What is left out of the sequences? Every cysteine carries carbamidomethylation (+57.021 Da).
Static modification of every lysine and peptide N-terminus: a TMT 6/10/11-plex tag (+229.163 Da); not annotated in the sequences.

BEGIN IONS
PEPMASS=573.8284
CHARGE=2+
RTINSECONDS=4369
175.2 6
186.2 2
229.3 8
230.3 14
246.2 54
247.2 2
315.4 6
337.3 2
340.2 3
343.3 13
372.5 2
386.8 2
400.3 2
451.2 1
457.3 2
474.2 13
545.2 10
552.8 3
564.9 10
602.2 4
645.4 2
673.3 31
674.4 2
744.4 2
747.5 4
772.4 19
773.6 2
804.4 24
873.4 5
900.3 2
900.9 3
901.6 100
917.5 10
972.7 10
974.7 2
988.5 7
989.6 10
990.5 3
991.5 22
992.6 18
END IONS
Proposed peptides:
* LMAQVEAR 99%
Formula: C46[13C]4H88N13[15N]O14S | Precursor error: -0.6 ppm | Source protein: Narbonolide/10-deoxymethynolide synthase PikA1 (PAPYR_8948, A0ABQ8U9J5) | Location: 5873-5880 | Observed mass: 1145.642 Da | Order not fixed by the main ion series: Q4-V5
Ion assignments:
| m/z | ion |
|---|---|
| 901.6 | b6 |
| 246.2 | y2 |
| 673.3 | y6 |
| 804.4 | y7 |
| 772.4 | b5 |
| 343.3 | b1 |
| 474.2 | y4 or b2 |
| 564.9 | p-H2O 2+ |
| 972.7 | b7 |
| 545.2 | b3 |
| 175.2 | y1 |
| 315.4 | a1 |
| 873.4 | a6 |
| 602.2 | y5 |
| 773.6 | b5 iso1 |
| 674.4 | y6 iso1 |

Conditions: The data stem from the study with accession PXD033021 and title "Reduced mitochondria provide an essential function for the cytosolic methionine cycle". Sampled organism(s): Paratrimastix pyriformis. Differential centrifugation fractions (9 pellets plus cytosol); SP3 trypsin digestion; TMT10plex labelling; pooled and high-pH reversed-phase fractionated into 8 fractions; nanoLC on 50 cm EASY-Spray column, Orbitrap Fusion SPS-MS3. Sample details: material: cells; tmt channels: differential centrifugation subcellular fractions (LOPIT). Enzyme used for proteolysis: trypsin. Instrument used: Orbitrap Fusion. Fragmentation used: CID. Expect fragment mass errors of up to 0.5 m/z.